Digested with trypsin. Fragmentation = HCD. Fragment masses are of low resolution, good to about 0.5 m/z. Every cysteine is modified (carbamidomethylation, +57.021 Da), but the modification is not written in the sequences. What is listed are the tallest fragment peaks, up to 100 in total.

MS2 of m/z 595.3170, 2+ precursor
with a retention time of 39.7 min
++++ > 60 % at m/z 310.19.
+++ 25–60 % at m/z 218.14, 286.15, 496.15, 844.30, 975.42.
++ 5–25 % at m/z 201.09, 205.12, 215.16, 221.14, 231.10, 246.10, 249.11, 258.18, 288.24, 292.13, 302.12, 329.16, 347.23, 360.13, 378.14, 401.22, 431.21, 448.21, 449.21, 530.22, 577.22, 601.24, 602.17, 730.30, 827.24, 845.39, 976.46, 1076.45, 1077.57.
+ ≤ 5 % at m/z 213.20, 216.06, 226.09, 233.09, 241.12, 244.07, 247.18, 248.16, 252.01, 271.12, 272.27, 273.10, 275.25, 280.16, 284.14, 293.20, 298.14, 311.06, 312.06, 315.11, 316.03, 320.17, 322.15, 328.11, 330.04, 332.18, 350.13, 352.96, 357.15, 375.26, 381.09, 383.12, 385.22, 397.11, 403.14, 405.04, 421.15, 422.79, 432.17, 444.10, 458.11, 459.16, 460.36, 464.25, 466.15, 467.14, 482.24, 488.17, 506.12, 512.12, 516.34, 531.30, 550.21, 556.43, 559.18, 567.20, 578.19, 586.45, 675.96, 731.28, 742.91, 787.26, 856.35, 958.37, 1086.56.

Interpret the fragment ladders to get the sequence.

The precursor has m/z 595.3170 and charge 2+, which gives a neutral mass of 1188.619 Da.

Here is the y series, read from the C-terminus and starting from water plus a proton (19.018):
y2 288.24: +269.22 = a gap, perhaps L/I + R
y3 401.22: +112.98 = L/I
y4 530.22: +129.00 = E
y5 601.24: +71.02 = A
y6 730.30: +129.06 = E
y7 844.30: +114.00 = N
y8 975.42: +131.12 = M
y9 1076.45: +101.03 = T
From the final y ion to the full peptide (MH+): 113.18 = L/I

These steps get as far as LTMNEAEL(269.22 Da), leaving the gaps open. L = Leu or Ile.

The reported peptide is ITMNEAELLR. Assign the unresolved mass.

269.22 Da is LR, whose residues add up to 269.185.
Calculated mass 1188.617 Da; observed 1188.619 Da.

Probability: 0.99
Marked peaks: {"y2": 288.24, "y3": 401.22, "y4": 530.22, "y5": 601.24, "y6": 730.30, "y7": 844.30, "y8": 975.42, "y9": 1076.45, "b2": 215.16, "y2-NH3": 271.12, "y5-H2O++": 292.13, "y8-NH3": 958.37, "b3-H2O": 328.11, "y4 M+1": 531.30, "y5 M+1": 602.17, "y6 M+1": 731.28, "y7 M+1": 845.39, "y8 M+1": 976.46, "y9 M+1": 1077.57}